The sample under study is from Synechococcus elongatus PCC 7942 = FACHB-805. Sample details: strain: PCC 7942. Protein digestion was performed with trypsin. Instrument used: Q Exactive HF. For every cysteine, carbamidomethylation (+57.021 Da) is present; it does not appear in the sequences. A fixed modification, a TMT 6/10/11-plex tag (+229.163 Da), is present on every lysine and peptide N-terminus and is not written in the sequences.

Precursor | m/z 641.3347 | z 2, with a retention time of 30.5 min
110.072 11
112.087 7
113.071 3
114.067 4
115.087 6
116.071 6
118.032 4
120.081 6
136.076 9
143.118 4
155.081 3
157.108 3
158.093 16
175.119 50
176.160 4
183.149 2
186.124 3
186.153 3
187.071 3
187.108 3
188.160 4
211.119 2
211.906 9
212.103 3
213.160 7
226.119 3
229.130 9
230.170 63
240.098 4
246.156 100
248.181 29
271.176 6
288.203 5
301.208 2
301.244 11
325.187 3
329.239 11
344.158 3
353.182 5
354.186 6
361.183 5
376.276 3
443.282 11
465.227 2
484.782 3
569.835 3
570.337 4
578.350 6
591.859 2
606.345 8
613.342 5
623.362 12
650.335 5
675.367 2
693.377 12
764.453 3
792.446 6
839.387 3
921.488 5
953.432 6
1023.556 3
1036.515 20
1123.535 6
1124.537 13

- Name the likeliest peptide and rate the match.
  VNYSVEDAR
ID confidence: firm, 99%

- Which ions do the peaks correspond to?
  175.12 (y1); 246.16 (y2); 361.18 (y3); 839.39 (y7); 953.43 (y8); 329.24 (b1); 443.28 (b2); 606.35 (b3); 693.38 (b4); 792.45 (b5); 921.49 (b6); 1036.52 (b7); 157.11 (y1-H2O); 158.09 (y1-NH3); 229.13 (y2-NH3); 344.16 (y3-NH3); 675.37 (b4-H2O); 301.24 (a1); 578.35 (a3); 764.45 (a5); 187.07 (internal DA); 187.11 (internal SV); 112.09 (immonium R-NH3); 136.08 (immonium Y); 230.17 (cleaved tag)